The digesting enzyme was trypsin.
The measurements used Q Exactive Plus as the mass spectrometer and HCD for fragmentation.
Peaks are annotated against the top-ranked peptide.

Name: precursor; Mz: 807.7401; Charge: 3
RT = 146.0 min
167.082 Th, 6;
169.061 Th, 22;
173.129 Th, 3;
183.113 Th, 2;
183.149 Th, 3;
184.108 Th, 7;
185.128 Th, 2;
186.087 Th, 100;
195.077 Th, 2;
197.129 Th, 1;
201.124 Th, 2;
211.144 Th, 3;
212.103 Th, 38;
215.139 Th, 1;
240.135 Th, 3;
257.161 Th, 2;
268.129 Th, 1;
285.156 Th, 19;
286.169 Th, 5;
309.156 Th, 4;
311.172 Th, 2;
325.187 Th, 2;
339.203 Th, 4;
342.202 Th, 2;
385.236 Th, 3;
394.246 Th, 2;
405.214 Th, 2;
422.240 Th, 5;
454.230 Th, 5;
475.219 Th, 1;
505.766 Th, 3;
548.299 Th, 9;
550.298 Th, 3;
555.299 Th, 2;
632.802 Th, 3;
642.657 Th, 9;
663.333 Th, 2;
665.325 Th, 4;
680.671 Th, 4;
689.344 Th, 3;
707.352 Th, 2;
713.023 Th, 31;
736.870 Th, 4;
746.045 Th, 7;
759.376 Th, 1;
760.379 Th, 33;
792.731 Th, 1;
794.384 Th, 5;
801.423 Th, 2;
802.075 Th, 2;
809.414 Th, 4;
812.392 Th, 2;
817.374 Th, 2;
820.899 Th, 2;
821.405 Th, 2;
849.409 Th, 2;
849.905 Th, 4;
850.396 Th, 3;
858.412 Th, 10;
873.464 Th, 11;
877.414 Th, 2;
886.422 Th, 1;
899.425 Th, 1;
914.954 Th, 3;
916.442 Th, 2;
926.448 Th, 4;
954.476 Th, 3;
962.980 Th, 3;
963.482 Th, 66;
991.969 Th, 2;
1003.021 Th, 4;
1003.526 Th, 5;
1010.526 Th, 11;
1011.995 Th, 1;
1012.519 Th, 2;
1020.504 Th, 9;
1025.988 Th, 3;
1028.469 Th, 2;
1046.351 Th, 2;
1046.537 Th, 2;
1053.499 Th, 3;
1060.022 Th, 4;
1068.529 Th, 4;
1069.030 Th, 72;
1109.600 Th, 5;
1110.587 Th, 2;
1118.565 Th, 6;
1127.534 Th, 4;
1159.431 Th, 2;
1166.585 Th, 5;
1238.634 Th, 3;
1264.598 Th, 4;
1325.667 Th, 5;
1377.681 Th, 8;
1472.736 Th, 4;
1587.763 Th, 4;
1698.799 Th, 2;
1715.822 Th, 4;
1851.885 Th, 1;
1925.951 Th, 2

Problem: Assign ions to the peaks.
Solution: 286.169 [y2 +MK[+8.0142]], 385.236 [y3 +V], 548.299 [y4 +Y], 663.333 [y5 +D], 760.379 [y6 +P], 873.464 [y7 +L], 1010.526 [y8 +H], 505.766 [y8²⁺], 1109.600 [y9 +V], 555.299 [y9²⁺], 1238.634 [y10 +E], 1325.667 [y11 +S], 1472.736 [y12 +F], 736.870 [y12²⁺], 1587.763 [y13 +D], 794.384 [y13²⁺], 1715.822 [y14 +Q], 858.412 [y14²⁺], 914.954 [y15²⁺ +I], 1925.951 [y16 +P], 963.482 [y16²⁺], 1020.504 [y17²⁺ +N], 1069.030 [y18²⁺ +P], 713.023 [y18³⁺], 1118.565 [y19²⁺ +V], 746.045 [y19³⁺], 186.087 [b2 +GQ], 285.156 [b3 +V], 1068.529 [b19²⁺], 1698.799 [y14-NH3], 849.409 [y14-H2O²⁺], 849.905 [y14-NH3²⁺], 954.476 [y16-H2O²⁺], 1011.995 [y17-NH3²⁺], 169.061 [b2-NH3], 268.129 [b3-NH3], 257.161 [a3], 183.149 [internal PI-CO], 184.108 [internal PN-CO], 197.129 [internal VP], 211.144 [internal PI], 212.103 [internal PN], 309.156 [internal PNP], 311.172 [internal VPN], 325.187 [internal QVP], 339.203 [internal PIQ], 422.240 [internal PNPI], 454.230 [internal PIQD], 475.219 [internal PDYV], 550.298 [internal PNPIQ], 665.325 [internal PNPIQD]

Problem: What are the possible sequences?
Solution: GQVPNPIQDFSEVHLPDYVMK[+8.0142] (prob. 99%)